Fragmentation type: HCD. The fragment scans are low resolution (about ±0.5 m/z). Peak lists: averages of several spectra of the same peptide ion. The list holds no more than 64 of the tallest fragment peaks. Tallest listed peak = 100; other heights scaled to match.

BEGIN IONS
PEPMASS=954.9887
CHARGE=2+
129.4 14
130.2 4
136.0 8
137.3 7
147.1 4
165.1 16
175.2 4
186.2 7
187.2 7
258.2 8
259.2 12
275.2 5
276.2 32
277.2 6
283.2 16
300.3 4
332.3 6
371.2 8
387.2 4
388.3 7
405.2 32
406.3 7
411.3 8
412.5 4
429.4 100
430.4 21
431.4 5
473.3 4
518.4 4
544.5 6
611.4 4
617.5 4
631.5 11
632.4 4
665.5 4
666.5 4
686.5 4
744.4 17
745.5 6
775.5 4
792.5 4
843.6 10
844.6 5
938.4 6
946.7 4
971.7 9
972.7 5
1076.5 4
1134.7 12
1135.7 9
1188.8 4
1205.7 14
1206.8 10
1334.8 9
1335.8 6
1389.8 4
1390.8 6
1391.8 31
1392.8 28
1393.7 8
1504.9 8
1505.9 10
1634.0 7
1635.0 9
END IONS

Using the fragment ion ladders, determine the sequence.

The 2+ precursor at m/z 954.9887 corresponds to a neutral mass of 1907.963 Da.

y ladder (C-terminus first), start = water + proton (19.018):
y1 147.1: +128.1 = K/Q
y2 275.2: +128.1 = K/Q
y3 332.3: +57.1 = G
y4 429.4: +97.1 = P
y5 544.5: +115.1 = D
y6 631.5: +87.0 = S
y7 744.4: +112.9 = L/I
y8 843.6: +99.2 = V
y9 971.7: +128.1 = K/Q
y10 1134.7: +163.0 = Y
y11 1205.7: +71.0 = A
y12 1334.8: +129.1 = E
y13 1391.8: +57.0 = G
y14 1504.9: +113.1 = L/I
y15 1634.0: +129.1 = E
Step from the final y ion to the whole peptide (MH+): 275.0 = possibly F + K/Q, or K/Q + M(+15.99) (order not shown)

b series from the N-terminal end, starting value H+ (1.007):
b2 276.2: +275.2 = possibly F + K/Q, or K/Q + M(+15.99) (order not shown)
b3 405.2: +129.0 = E
b4 518.4: +113.2 = L/I
b? 775.5: +257.1 = possibly A + W, or E + K/Q, or R + T (order not shown)
b? 938.4: +162.9 = Y
b? 1635.0: +696.6 = residues not identified by this step
Step from the last b ion to MH+ less water: 256.0 = maybe K/Q + K/Q

From these steps alone: <gap 275.2>ELGEAY(K/Q)VLSDPG(K/Q)(K/Q). Any L could be I.

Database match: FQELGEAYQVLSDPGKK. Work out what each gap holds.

275.2 Da is FQ, whose residues add up to 275.127.
Whole peptide: calculated 1907.963 Da, measured 1907.963.

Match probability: 99%
Identified fragments:
136.0,imm(Y)
147.1,y1
258.2,b2-H2O
259.2,b2-NH3
275.2,y2
276.2,b2
332.3,y3
387.2,b3-H2O
388.3,b3-NH3
405.2,b3
406.3,b3 M+1
411.3,y4-H2O
429.4,y4
430.4,y4 M+1
518.4,b4
544.5,y5
631.5,y6
632.4,y6 M+1
686.5,b6-H2O
744.4,y7
745.5,y7 M+1
775.5,b7
843.6,y8
844.6,y8 M+1
938.4,b8
971.7,y9
972.7,y9 M+1
1134.7,y10
1135.7,y10 M+1
1188.8,y11-NH3
1205.7,y11
1206.8,y11 M+1
1334.8,y12
1335.8,y12 M+1
1391.8,y13
1392.8,y13 M+1
1504.9,y14
1634.0,y15
1635.0,b15